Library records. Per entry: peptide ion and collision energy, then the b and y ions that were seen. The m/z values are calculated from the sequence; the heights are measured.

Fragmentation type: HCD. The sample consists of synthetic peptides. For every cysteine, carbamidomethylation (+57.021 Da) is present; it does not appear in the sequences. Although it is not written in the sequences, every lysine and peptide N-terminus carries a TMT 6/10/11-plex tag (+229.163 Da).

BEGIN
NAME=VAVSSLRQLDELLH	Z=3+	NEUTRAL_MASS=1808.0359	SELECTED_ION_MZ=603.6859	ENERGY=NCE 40
1427.81,2 b11+
1298.76,2 b10+
827.49,6 b13++
786.49,3 b6+
770.95,24 b12++
714.41,70 b11++
705.39,2 y12++
673.41,6 b5+
649.89,69 b10++
592.37,4 b9++
586.38,5 b4+
535.83,3 b8++
499.34,7 b3+
471.80,7 b7++
400.28,11 b2+
329.24,12 b1+
269.16,10 y2+
156.08,100 y1+
END

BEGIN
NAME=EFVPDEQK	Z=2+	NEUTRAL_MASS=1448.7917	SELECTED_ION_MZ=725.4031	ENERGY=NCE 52
845.46,1 y5+
633.38,3 y3+
605.35,3 b3+
506.28,26 b2+
504.33,2 y2+
376.28,7 y1+
359.21,100 b1+
END

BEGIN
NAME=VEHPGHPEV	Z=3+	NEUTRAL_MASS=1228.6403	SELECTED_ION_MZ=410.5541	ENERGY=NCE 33
749.41,23 b5+
692.39,2 b4+
635.31,9 y6+
595.34,64 b3+
556.79,1 b8++
538.26,2 y5+
481.24,1 y4+
458.28,100 b2+
443.74,33 b6++
375.21,12 b5++
346.70,3 b4++
344.18,26 y3+
329.24,19 b1+
318.16,5 y6++
298.17,18 b3++
247.13,4 y2+
118.09,7 y1+
END

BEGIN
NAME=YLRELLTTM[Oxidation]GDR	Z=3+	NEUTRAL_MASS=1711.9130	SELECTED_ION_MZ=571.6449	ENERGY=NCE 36
769.91,8 b11++
696.30,8 y6+
610.37,17 b8++
559.84,17 b7++
509.32,17 b6++
506.32,8 b2+
452.78,17 b5++
405.19,8 y7++
396.23,17 b4++
393.23,8 b1+
347.17,8 y3+
331.71,25 b3++
175.12,100 y1+
END

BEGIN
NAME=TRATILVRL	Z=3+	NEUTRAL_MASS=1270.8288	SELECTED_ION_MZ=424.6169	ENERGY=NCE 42
885.57,5 b6+
785.52,8 y7+
772.49,8 b5+
714.49,9 y6+
659.40,4 b4+
613.44,15 y5+
558.36,4 b3+
500.36,64 y4+
492.82,12 b7++
487.32,2 b2+
443.29,44 b6++
387.27,100 y3+
386.75,33 b5++
331.22,12 b1+
330.21,19 b4++
288.20,7 y2+
279.68,2 b3++
244.16,26 b2++
132.10,6 y1+
END